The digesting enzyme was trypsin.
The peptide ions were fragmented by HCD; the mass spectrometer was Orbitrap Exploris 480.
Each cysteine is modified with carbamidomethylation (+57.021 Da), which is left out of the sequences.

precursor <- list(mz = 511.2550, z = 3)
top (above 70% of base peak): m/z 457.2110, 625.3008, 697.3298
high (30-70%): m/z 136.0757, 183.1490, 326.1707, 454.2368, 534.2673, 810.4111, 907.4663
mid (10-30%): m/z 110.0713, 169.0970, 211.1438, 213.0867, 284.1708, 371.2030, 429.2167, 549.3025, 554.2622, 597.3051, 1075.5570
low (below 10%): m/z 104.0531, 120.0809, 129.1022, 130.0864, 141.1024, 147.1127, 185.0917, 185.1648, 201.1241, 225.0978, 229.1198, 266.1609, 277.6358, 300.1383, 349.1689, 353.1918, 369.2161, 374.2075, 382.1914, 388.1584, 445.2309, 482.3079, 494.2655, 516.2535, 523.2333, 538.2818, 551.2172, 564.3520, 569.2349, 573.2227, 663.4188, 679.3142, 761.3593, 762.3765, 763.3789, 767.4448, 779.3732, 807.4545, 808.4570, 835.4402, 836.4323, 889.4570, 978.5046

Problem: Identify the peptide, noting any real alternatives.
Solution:
1. PDLMPAPIYYSHK (secure)

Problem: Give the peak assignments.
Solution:
- y1, 147.1127
- y2, 284.1708
- y3, 371.2030
- y4, 534.2673
- y5, 697.3298
- y5(2+), 349.1689
- y6, 810.4111
- y7, 907.4663
- y7(2+), 454.2368
- y8, 978.5046
- y9, 1075.5570
- y9(2+), 538.2818
- b2, 213.0867
- b3, 326.1707
- b4, 457.2110
- b5, 554.2622
- b6, 625.3008
- b8, 835.4402
- y1-18, 129.1022
- y1-17, 130.0864
- y2-18, 266.1609
- y3-18, 353.1918
- y4-18, 516.2535
- y5-18, 679.3142
- y7-18, 889.4570
- y7-18(2+), 445.2309
- a2, 185.0917
- a4, 429.2167
- a6, 597.3051
- internal PA-28, 141.1024
- internal PA, 169.0970
- internal PI-28, 183.1490
- internal DL-28, 201.1241
- internal PI, 211.1438
- internal SH, 225.0978
- internal DL, 229.1198
- internal MPA, 300.1383
- internal PIY, 374.2075
- internal YSH, 388.1584
- internal PIYYSH, 761.3593
- immonium M, 104.0531
- immonium H, 110.0713
- immonium Y, 136.0757

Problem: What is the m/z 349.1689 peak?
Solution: Peak at m/z 349.1689, assigned y5(2+): the last 5 residues (YYSHK), charge 2+.